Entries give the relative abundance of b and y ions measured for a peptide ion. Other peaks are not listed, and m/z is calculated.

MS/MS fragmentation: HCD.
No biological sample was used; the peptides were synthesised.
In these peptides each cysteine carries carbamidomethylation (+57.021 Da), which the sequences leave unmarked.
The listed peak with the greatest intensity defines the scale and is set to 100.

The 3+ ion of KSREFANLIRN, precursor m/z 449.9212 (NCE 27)
- 133.061 (4%) y1
- 201.627 (1%) y3^2
- 251.143 (2%) b4^2
- 258.169 (7%) y4^2
- 289.162 (18%) y2
- 315.190 (4%) y5^2
- 324.677 (6%) b5^2
- 360.195 (22%) b6^2
- 402.246 (77%) y3
- 417.217 (16%) b7^2
- 424.243 (1%) y7^2
- 473.759 (14%) b8^2
- 501.278 (2%) b4
- 515.330 (44%) y4
- 530.301 (1%) b9^2
- 566.815 (7%) y9^2
- 610.331 (100%) y10^2
- 629.373 (37%) y5
- 648.346 (2%) b5
- 700.410 (7%) y6
- 719.383 (8%) b6
- 833.426 (5%) b7
- 847.478 (1%) y7
- 946.510 (1%) b8

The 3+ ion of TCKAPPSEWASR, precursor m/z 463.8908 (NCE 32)
- 175.119 (27%) y1
- 260.137 (4%) y4^2
- 262.086 (19%) b2
- 262.151 (25%) y2
- 279.639 (20%) b5^2
- 328.165 (6%) b6^2
- 333.188 (75%) y3
- 371.681 (2%) b7^2
- 390.181 (9%) b3
- 416.701 (8%) y7^2
- 436.203 (3%) b8^2
- 461.218 (28%) b4
- 465.227 (38%) y8^2
- 519.267 (100%) y4
- 529.242 (5%) b9^2
- 558.270 (20%) b5
- 564.793 (4%) y10^2
- 644.809 (2%) y11^2
- 648.310 (39%) y5
- 735.342 (45%) y6
- 742.355 (4%) b7
- 832.395 (29%) y7
- 871.398 (10%) b8
- 929.448 (17%) y8
- 1000.485 (7%) y9

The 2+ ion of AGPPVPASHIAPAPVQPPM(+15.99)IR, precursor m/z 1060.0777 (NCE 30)
- 175.119 (11%) y1
- 226.119 (6%) b3
- 323.171 (11%) b4
- 422.240 (38%) b5
- 532.291 (4%) y4
- 590.330 (7%) b7
- 629.344 (42%) y5
- 677.362 (6%) b8
- 757.403 (6%) y6
- 814.421 (31%) b9
- 849.461 (77%) y16^2
- 927.505 (59%) b10
- 953.524 (29%) y8
- 996.048 (100%) y19^2
- 998.542 (72%) b11
- 1121.614 (83%) y10
- 1166.632 (23%) b13
- 1192.651 (70%) y11
- 1305.735 (20%) y12
- 1362.753 (6%) b15
- 1442.794 (12%) y13
- 1490.811 (25%) b16
- 1697.916 (24%) y16

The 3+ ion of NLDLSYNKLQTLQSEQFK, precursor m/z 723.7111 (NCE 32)
- 147.113 (22%) y1
- 228.134 (100%) b2
- 294.181 (33%) y2
- 343.161 (60%) b3
- 422.240 (16%) y3
- 456.245 (7%) b4
- 543.277 (5%) b5
- 551.282 (13%) y4
- 638.314 (49%) y5
- 645.838 (1%) b11^2
- 675.375 (15%) y11^2
- 702.380 (6%) b12^2
- 706.341 (6%) b6
- 732.396 (19%) y12^2
- 766.373 (44%) y6
- 813.928 (15%) y13^2
- 857.444 (38%) y14^2
- 874.447 (1%) b15^2
- 879.457 (29%) y7
- 913.986 (24%) y15^2
- 938.476 (2%) b16^2
- 971.499 (46%) y16^2
- 980.505 (48%) y8
- 1061.563 (6%) b9
- 1108.563 (39%) y9
- 1221.647 (36%) y10
- 1349.742 (9%) y11
- 1463.785 (7%) y12

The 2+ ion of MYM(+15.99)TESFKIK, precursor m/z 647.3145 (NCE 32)
- 147.113 (29%) y1
- 260.197 (25%) y2
- 295.111 (36%) b2
- 388.292 (14%) y3
- 442.146 (19%) b3
- 500.263 (24%) y8^2
- 535.360 (10%) y4
- 543.194 (2%) b4
- 581.794 (38%) y9^2
- 622.392 (32%) y5
- 751.435 (31%) y6
- 759.269 (3%) b6
- 852.483 (100%) y7
- 999.518 (66%) y8
- 1147.516 (6%) b9
- 1162.581 (15%) y9

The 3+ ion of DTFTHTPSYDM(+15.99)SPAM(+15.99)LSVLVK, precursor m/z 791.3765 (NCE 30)
- 147.113 (24%) y1
- 217.082 (14%) b2
- 246.181 (17%) y2
- 359.265 (15%) y3
- 364.150 (2%) b3
- 403.246 (3%) y7^2
- 438.765 (2%) y8^2
- 458.334 (8%) y4
- 465.198 (3%) b4
- 487.291 (100%) y9^2
- 525.730 (2%) b9^2
- 530.807 (16%) y10^2
- 545.366 (19%) y5
- 583.243 (25%) b10^2
- 602.257 (13%) b5
- 604.325 (3%) y11^2
- 656.761 (9%) b11^2
- 658.450 (21%) y6
- 700.277 (4%) b12^2
- 703.305 (49%) b6
- 743.370 (3%) y13^2
- 800.357 (2%) b7
- 805.485 (21%) y7
- 835.412 (3%) y15^2
- 857.840 (3%) b15^2
- 876.522 (19%) y8
- 887.389 (16%) b8
- 973.575 (74%) y9
- 1050.453 (11%) b9
- 1060.607 (20%) y10
- 1078.524 (2%) y19^2
- 1165.480 (30%) b10
- 1312.515 (7%) b11
- 1322.669 (2%) y12
- 1399.547 (11%) b12

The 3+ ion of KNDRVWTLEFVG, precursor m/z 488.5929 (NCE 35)
- 175.108 (25%) y2
- 322.176 (1%) y3
- 358.172 (2%) b3
- 400.214 (3%) b6^2
- 450.738 (17%) b7^2
- 507.280 (32%) b8^2
- 514.273 (2%) b4
- 553.803 (1%) y9^2
- 564.303 (1%) y5
- 571.801 (100%) b9^2
- 613.342 (3%) b5
- 645.336 (27%) b10^2
- 694.870 (1%) b11^2
- 799.421 (5%) b6
- 900.469 (5%) b7
- 1013.553 (3%) b8
- 1142.595 (16%) b9

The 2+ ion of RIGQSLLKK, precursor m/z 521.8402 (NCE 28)
- 147.113 (37%) y1
- 271.656 (1%) b5^2
- 275.208 (26%) y2
- 327.214 (1%) b3
- 328.198 (2%) b6^2
- 388.292 (5%) y3
- 448.787 (3%) b8^2
- 455.272 (2%) b4
- 542.305 (7%) b5
- 655.389 (32%) b6
- 768.473 (100%) b7
- 773.488 (2%) y7
- 886.572 (2%) y8
- 896.568 (55%) b8

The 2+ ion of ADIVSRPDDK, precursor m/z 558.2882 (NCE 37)
- 147.113 (20%) y1
- 187.071 (23%) b2
- 262.140 (47%) y2
- 300.155 (32%) b3
- 377.167 (2%) y3
- 399.224 (3%) b4
- 408.714 (9%) y7^2
- 465.256 (17%) y8^2
- 474.219 (16%) y4
- 486.256 (1%) b5
- 522.770 (8%) y9^2
- 630.321 (8%) y5
- 642.357 (8%) b6
- 717.353 (98%) y6
- 739.410 (1%) b7
- 816.421 (100%) y7
- 854.437 (27%) b8
- 929.505 (20%) y8
- 969.464 (8%) b9
- 1044.532 (7%) y9

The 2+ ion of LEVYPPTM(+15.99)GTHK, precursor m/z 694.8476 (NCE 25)
- 147.113 (1%) y1
- 243.134 (38%) b2
- 284.172 (1%) y2
- 342.202 (50%) b3
- 394.192 (1%) y7^2
- 442.241 (1%) y4
- 442.718 (40%) y8^2
- 505.266 (10%) b4
- 524.250 (14%) y9^2
- 573.784 (6%) y10^2
- 602.318 (1%) b5
- 638.306 (2%) y11^2
- 690.324 (2%) y6
- 787.377 (9%) y7
- 884.429 (100%) y8
- 1047.493 (18%) y9
- 1146.561 (8%) y10
- 1242.582 (1%) b11

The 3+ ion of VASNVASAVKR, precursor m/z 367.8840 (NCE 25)
- 171.113 (36%) b2
- 175.119 (11%) y1
- 201.645 (1%) y3^2
- 237.163 (1%) y4^2
- 258.145 (2%) b3
- 280.679 (6%) y5^2
- 303.214 (6%) y2
- 316.198 (10%) y6^2
- 365.732 (19%) y7^2
- 372.188 (17%) b4
- 402.282 (8%) y3
- 422.754 (22%) y8^2
- 466.270 (100%) y9^2
- 471.256 (11%) b5
- 473.319 (15%) y4
- 501.788 (89%) y10^2
- 542.293 (1%) b6
- 560.352 (60%) y5
- 629.325 (1%) b7
- 631.389 (94%) y6
- 700.362 (1%) b8
- 730.457 (19%) y7
- 844.500 (4%) y8
- 931.532 (1%) y9

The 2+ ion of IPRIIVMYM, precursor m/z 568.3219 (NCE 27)
- 150.058 (26%) y1
- 297.210 (1%) b5^2
- 313.122 (49%) y2
- 346.745 (4%) b6^2
- 412.265 (3%) b7^2
- 444.162 (4%) y3
- 480.329 (2%) b4
- 493.796 (2%) b8^2
- 511.780 (1%) y8^2
- 543.231 (1%) y4
- 593.413 (9%) b5
- 692.482 (37%) b6
- 823.522 (100%) b7
- 925.500 (2%) y7
- 986.586 (38%) b8
- 1022.553 (4%) y8